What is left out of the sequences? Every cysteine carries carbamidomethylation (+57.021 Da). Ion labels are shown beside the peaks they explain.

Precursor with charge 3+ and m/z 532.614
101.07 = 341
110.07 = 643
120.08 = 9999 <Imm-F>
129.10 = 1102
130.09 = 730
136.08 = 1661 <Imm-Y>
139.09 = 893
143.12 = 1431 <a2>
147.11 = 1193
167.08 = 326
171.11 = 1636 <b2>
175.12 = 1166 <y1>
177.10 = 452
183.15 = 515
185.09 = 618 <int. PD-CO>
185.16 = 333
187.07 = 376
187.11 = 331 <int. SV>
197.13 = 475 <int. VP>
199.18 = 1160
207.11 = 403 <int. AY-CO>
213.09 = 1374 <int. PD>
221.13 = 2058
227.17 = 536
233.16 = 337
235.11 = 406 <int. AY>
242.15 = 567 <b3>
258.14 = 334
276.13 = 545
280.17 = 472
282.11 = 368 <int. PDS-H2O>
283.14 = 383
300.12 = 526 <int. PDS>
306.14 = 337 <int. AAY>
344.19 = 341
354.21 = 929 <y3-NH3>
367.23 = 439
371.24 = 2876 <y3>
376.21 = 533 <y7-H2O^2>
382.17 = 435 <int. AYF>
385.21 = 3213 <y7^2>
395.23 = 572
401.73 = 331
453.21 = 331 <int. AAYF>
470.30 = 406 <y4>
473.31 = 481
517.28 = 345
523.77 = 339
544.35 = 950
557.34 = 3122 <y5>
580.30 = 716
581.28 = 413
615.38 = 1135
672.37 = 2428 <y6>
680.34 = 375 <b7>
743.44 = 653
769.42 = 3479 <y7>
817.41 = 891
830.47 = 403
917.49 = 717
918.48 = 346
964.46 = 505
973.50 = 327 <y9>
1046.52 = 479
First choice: VAAYFAGFPDSVPVR (confidence 99%)
Modifications: none | Molecular formula: C76H110N18O20 | Calculated mass: 1594.8144 Da | Explained intensity: 64% | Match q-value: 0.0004 | Neutral mass: 1594.820 Da | Stretches of unproven order: V1-A2, Y4-A6, P13-V14

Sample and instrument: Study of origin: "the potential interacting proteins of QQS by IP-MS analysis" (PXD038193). Biological source: Arabidopsis thaliana. Sample details: material: anthers; time: flower stage 12-15; genotype: wild type; extract: anti-FLAG immunoprecipitation. For digestion, trypsin was used. Precursors were fragmented using HCD; instrument: LTQ.